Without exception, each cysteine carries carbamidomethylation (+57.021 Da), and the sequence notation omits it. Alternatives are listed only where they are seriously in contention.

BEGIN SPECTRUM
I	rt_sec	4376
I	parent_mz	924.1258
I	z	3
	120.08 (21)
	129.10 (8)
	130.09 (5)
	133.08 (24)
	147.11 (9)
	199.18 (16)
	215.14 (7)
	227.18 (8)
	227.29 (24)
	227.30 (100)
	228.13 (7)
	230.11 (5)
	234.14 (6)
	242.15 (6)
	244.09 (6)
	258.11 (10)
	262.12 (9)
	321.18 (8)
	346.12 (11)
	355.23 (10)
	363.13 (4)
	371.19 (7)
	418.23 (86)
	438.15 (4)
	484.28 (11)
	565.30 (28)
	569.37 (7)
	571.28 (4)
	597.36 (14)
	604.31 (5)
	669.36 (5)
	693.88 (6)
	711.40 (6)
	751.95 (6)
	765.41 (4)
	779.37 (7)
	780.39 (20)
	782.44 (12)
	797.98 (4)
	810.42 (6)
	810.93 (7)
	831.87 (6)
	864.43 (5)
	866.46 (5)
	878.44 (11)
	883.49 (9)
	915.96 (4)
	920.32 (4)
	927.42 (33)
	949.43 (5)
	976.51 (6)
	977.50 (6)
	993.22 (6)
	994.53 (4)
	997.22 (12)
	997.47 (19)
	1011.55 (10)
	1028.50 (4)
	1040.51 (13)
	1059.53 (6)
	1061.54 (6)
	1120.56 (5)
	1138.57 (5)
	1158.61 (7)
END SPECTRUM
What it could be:
1) LLQELNATQFNITDEIM[Oxidation]SQFPSSK (confidence 99%)
PTMs: oxidation on M17
Chemical formula: C121H192N30O42S
Calculated mass: 2769.3531 Da
Error: +0.9 ppm
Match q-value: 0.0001
Protein match: Transforming growth factor beta-1-induced transcript 1 protein (TGFB1I1, O43294)
Location: 96-119
Species: Homo sapiens
Residues the ladder does not order: N11-E15, S18-Q19
Fragment assignments: 147.11 y(1); 234.14 y(2); 321.18 y(3); 418.23 y(4); 565.30 y(5); 780.39 y(7); 927.42 y(8); 1040.51 y(9); 227.18 b(2); 355.23 b(3); 484.28 b(4); 597.36 b(5); 711.40 b(6); 782.44 b(7); 883.49 b(8); 1011.55 b(9); 1158.61 b(10); 129.10 y(1)-H2O; 130.09 y(1)-NH3; 976.51 y(9)-CH4SO; 765.41 b(7)-NH3; 866.46 b(8)-NH3; 199.18 a(2); 569.37 a(5); 215.14 int. IT; 228.13 int. LN; 230.11 int. TQ; 242.15 int. LQ; 258.11 int. QE; 262.12 int. FN; 346.12 int. TDE; 363.13 int. M[Oxidation]SQ; 371.19 int. LQE; 120.08 imm F

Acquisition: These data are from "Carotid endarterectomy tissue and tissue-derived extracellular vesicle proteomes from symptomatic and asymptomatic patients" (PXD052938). The sample comes from Homo sapiens. Enzyme used for proteolysis: trypsin. The spectra come from Orbitrap Exploris 480, and fragmentation was by HCD.